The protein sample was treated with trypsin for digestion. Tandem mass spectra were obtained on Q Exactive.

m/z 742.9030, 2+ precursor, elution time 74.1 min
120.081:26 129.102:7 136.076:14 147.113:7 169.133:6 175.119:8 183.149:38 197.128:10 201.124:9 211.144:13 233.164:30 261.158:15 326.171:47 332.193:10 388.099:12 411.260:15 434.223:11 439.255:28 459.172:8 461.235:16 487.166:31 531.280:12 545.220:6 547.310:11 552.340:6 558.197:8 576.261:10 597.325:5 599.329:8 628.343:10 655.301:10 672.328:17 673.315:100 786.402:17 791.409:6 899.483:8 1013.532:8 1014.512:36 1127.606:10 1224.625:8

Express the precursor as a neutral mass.
Take the m/z, subtract 1.00728, multiply what remains by 2, and you get 1483.791 Da.

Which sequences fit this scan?
FIPIDILPN(deam)EAGGK [0.99]

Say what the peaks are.
y7 (673.315); int(PID) (326.171); int(IP-CO) (183.149); y10 (1014.512); a2 (233.164); int(IPID) (439.255); immonium F (120.081); y8 (786.402); y5 (461.235); b2 (261.158); int(IP) (211.144); y6 (576.261); y4 (332.193); y7-H2O (655.301); y11 (1127.606); y9 (899.483); y1-H2O (129.102); y1 (147.113); int(PIDIL) (552.340)

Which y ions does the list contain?
y1, y4, y5, y6, y7, y8, y9, y10 and y11.